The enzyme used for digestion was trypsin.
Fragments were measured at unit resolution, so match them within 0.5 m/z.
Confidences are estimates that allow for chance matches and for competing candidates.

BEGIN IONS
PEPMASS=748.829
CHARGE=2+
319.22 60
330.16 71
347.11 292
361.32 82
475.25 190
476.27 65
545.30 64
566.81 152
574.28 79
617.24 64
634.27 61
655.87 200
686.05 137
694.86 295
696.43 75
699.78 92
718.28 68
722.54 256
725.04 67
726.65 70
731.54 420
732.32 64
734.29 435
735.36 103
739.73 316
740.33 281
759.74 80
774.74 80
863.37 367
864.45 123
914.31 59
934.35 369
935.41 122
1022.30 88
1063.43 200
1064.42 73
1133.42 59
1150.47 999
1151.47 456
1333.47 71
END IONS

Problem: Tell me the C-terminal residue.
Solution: K = lysine.

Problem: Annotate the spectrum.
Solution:
mz,ion
361.32,y3 +TIK
475.25,y4 +N
574.28,y5 +V
734.29,y6 +C[+57.0215]
863.37,y7 +E
934.35,y8 +A
1063.43,y9 +E
1150.47,y10 +S
655.87,y11++ +C[+57.0215]
347.11,b2 +WC[+57.0215]
634.27,b5 +SEA
1022.30,b8 +EC[+57.0215]V
1133.42,y10-NH3
566.81,y10-H2O++
545.30,b4-H2O
617.24,b5-NH3
1333.47,b11-NH3
319.22,a2
739.73,p-H2O++
476.27,y4 isotope
735.36,y6 isotope
864.45,y7 isotope
935.41,y8 isotope
1064.42,y9 isotope
1151.47,y10 isotope

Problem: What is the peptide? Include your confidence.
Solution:
1) WC[+57.0215]SEAEC[+57.0215]VNTIK - 99%

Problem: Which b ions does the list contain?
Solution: b2, b5 and b8.

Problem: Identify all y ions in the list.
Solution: y3, y4, y5, y6, y7, y8, y9, y10 and y11.

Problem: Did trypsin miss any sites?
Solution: No missed cleavages.